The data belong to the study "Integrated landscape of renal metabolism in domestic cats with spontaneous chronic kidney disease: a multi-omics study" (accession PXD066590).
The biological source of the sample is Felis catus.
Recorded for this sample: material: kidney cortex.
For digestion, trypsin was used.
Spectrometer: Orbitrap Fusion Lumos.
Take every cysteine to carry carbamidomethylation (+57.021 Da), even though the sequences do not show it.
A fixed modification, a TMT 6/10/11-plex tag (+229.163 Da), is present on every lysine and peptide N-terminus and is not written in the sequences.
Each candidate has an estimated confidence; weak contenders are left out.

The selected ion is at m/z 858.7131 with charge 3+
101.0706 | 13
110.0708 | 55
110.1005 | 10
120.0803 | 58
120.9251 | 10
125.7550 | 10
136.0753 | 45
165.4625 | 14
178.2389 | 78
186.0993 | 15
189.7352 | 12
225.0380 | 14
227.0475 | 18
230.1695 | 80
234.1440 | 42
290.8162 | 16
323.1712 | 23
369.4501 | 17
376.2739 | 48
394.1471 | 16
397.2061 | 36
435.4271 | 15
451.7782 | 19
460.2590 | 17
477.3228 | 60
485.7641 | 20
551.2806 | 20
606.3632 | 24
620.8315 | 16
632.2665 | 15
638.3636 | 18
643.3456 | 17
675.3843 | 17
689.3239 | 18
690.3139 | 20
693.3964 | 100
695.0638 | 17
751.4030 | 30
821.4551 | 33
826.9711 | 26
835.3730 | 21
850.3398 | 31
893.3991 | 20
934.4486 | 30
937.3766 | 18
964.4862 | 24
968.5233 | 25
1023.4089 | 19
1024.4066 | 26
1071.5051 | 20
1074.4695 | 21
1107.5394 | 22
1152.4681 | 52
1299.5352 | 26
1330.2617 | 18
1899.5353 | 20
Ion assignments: 376.2739 [y1] | 477.3228 [y2] | 606.3632 [y3] | 693.3964 [y4] | 821.4551 [y5] | 968.5233 [y6] | 460.2590 [b2] | 690.3139 [b4] | 850.3398 [b5] | 937.3766 [b6] | 1024.4066 [b7] | 1152.4681 [b8] | 1299.5352 [b9] | 675.3843 [y4-H2O] | 101.0706 [Q immonium] | 120.0803 [F immonium] | 230.1695 [intact tag]
Top hit: TEN[+0.9840]DCSSQFCM[+15.9949]FQSETK
Confidence: 0.95
Precursor mass error: +1.9 ppm
Explained intensity: 43%
Bonds covered: 13 of 16
From protein: Serotransferrin (TF, A0ABI7XZV6)
Protein positions: 640-656
Organism: Felis catus
Measured neutral mass: 2573.117 Da
Order not shown by the fragments: T1-E2, N3-D4, C10-M11